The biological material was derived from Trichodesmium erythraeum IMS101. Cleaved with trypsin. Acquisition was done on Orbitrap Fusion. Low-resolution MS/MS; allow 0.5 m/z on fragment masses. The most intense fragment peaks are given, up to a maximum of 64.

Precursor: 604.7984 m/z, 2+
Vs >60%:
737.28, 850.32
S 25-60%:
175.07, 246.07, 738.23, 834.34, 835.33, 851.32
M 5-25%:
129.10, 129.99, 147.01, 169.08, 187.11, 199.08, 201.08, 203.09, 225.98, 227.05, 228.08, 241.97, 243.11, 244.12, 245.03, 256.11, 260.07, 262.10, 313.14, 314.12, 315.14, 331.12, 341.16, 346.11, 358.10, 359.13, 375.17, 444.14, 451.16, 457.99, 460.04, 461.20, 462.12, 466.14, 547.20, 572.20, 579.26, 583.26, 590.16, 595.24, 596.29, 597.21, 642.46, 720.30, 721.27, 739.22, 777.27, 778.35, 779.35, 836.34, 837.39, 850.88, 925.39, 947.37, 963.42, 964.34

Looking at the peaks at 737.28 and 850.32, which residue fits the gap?
The match is leucine or isoleucine (L/I): gap 113.04, residue mass 113.08.

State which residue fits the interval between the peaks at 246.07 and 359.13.
Taking the difference yields 113.06, in agreement with leucine or isoleucine (L/I), residue mass 113.08.

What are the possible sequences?
1. SGTIIFENGDR	0.99

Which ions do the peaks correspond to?
175.07 = y1, 461.20 = y4, 590.16 = y5, 737.28 = y6, 850.32 = y7, 963.42 = y8, 246.07 = b3, 359.13 = b4, 444.14 = y4-NH3, 572.20 = y5-H2O, 228.08 = b3-H2O, 341.16 = b4-H2O, 331.12 = a4, 834.34 = a8, 720.30 = a7 or y6-NH3, 738.23 = y6 iso1, 964.34 = y8 iso1

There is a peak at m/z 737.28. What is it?
The signal at m/z 737.28 is annotated y6: the last 6 residues (FENGDR), charge 1+.